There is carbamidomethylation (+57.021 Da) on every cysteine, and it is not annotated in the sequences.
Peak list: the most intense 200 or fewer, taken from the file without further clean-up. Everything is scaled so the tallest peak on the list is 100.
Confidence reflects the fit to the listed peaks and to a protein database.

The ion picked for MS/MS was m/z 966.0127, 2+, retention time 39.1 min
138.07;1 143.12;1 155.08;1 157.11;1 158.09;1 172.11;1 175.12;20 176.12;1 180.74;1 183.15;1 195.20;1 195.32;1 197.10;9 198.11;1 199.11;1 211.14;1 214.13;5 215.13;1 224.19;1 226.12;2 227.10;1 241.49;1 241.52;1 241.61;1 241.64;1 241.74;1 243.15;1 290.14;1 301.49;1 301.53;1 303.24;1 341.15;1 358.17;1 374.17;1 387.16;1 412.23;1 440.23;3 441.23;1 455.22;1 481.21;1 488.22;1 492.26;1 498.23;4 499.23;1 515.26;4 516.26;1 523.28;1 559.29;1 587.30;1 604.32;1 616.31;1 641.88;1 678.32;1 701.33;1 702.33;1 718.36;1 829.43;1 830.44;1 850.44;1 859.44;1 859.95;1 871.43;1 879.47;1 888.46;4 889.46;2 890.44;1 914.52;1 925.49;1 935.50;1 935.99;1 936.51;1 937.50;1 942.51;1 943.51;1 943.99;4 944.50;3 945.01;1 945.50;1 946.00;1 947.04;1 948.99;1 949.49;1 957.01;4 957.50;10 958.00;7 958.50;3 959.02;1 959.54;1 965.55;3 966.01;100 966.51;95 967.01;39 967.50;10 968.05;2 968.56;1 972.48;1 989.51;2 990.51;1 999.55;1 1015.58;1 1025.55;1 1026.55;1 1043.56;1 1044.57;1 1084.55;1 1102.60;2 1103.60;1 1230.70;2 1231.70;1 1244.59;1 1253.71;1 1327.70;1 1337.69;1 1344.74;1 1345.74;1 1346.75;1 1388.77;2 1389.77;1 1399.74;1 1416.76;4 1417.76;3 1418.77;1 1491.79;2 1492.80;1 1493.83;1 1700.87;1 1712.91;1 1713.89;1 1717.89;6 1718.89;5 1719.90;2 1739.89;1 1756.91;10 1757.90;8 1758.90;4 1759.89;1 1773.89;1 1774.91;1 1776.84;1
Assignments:
m/z 175.12: y1
m/z 290.14: y2
m/z 515.26: y4
m/z 678.32: y5
m/z 888.46: y7
m/z 989.51: y8
m/z 1102.60: y9
m/z 1230.70: y10
m/z 1344.74: y11
m/z 1491.79: y12
m/z 1717.89: y14
m/z 859.44: y14++
m/z 214.13: b2
m/z 440.23: b4
m/z 587.30: b5
m/z 701.33: b6
m/z 829.43: b7
m/z 942.51: b8
m/z 1043.56: b9
m/z 1253.71: b11
m/z 1416.76: b12
m/z 1756.91: b15
m/z 157.11: y1-H2O
m/z 158.09: y1-NH3
m/z 498.23: y4-NH3
m/z 871.43: y7-NH3
m/z 972.48: y8-NH3
m/z 1327.70: y11-NH3
m/z 1700.87: y14-NH3
m/z 850.44: y14-H2O++
m/z 197.10: b2-NH3
m/z 925.49: b8-NH3
m/z 1025.55: b9-H2O
m/z 1399.74: b12-NH3
m/z 1739.89: b15-NH3
m/z 412.23: a4
m/z 914.52: a8
m/z 1388.77: a12
m/z 957.01: precursor-H2O++
m/z 957.50: precursor-NH3++
m/z 966.01: precursor++
m/z 183.15: int PL-CO
m/z 199.11: int TP
m/z 211.14: int PL
m/z 226.12: int PQ
m/z 227.10: int PE
m/z 243.15: int NK
m/z 341.15: int PQD
m/z 374.17: int PEF
m/z 488.22: int PEFN
m/z 616.31: int PEFNK
m/z 176.12: y1 iso1
m/z 198.11: b2-NH3 iso1
m/z 215.13: b2 iso1
m/z 441.23: b4 iso1
m/z 499.23: y4-NH3 iso1
m/z 516.26: y4 iso1
m/z 830.44: b7 iso1
m/z 889.46: y7 iso1
m/z 943.51: b8 iso1
m/z 958.00: precursor-NH3++ iso1
m/z 958.50: precursor-NH3++ iso2
m/z 966.51: precursor++ iso1
m/z 967.01: precursor++ iso2
m/z 967.50: precursor++ iso3
m/z 990.51: y8 iso1
m/z 1026.55: b9-H2O iso1
m/z 1044.57: b9 iso1
m/z 1103.60: y9 iso1
m/z 1231.70: y10 iso1
m/z 1345.74: y11 iso1
m/z 1346.75: y11 iso2
m/z 1389.77: a12 iso1
m/z 1417.76: b12 iso1
m/z 1418.77: b12 iso2
m/z 1492.80: y12 iso1
m/z 1718.89: y14 iso1
m/z 1719.90: y14 iso2
m/z 1757.90: b15 iso1
m/z 1758.90: b15 iso2
m/z 1759.89: b15 iso3
Suggested sequence: GRPEFNKLTPLYPQDR
Confidence in the match: 99%
Error: +2.5 ppm | Share of listed intensity explained: 90% | Protein match: Transcription termination factor Rho (rho, A0ABY6IBZ3) | Protein's organism: Streptomyces peucetius

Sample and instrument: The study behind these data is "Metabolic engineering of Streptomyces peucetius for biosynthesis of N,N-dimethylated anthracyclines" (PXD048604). The sample originates from Streptomyces peucetius subsp. caesius. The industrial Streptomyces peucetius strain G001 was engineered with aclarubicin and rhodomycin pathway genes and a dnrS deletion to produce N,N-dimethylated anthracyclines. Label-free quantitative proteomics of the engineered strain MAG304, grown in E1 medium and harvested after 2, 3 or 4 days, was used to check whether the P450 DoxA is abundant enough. Proteins were proteolysed with trypsin. Acquisition: HCD on Q Exactive HF.